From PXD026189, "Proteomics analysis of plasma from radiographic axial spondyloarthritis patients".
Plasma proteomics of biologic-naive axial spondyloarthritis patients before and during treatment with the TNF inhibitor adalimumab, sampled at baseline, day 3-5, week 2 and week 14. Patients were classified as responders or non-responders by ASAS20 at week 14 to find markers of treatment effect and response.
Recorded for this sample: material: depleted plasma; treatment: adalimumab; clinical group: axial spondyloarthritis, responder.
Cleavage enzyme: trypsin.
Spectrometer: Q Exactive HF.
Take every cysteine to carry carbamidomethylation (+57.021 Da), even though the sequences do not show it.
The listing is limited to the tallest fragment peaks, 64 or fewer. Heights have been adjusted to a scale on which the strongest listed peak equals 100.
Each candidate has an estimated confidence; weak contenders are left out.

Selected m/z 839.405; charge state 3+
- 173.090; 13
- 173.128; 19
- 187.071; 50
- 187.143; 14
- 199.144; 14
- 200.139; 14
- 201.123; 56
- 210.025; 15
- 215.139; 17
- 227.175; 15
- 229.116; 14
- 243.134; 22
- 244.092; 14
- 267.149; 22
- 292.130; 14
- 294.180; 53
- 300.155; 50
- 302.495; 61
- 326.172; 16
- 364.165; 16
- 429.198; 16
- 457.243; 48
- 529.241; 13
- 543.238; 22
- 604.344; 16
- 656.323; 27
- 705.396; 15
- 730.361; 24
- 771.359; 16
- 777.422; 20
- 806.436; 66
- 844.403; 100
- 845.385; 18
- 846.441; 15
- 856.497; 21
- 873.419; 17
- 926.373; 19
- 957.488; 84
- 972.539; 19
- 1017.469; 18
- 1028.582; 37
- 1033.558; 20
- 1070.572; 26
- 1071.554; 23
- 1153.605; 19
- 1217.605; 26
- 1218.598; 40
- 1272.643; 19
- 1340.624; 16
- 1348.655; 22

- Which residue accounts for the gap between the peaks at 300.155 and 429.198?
  Spacing 129.043 -> glutamate (E), residue mass 129.043.

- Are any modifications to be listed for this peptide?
  Yes. The peptide carries the following: oxidation on M13.

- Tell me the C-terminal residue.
  Lysine [K].

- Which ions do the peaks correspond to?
  y2 +FK at 294.18 | y3 +Y at 457.24 | y5 +CI at 730.36 | y6 +N at 844.40 | y7 +L at 957.49 | y8 +I at 1070.57 | y9 +M(+15.99) at 1217.61 | y10 +M at 1348.66 | y14++ at 873.42 | b2 +DA at 187.07 | b3 +L at 300.16 | b4 +E at 429.20 | b5 +N at 543.24 | b6 +I at 656.32 | b7 +D at 771.36 | y9-CH4SO at 1153.61 | int. AT at 173.09 | int. LE-CO at 215.14 | int. IL at 227.18 | int. LE at 243.13 | int. EN at 244.09 | int. IDP at 326.17 | int. PATQM at 529.24

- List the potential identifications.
  DALENIDPATQMM(+15.99)ILNCIYFK (probable)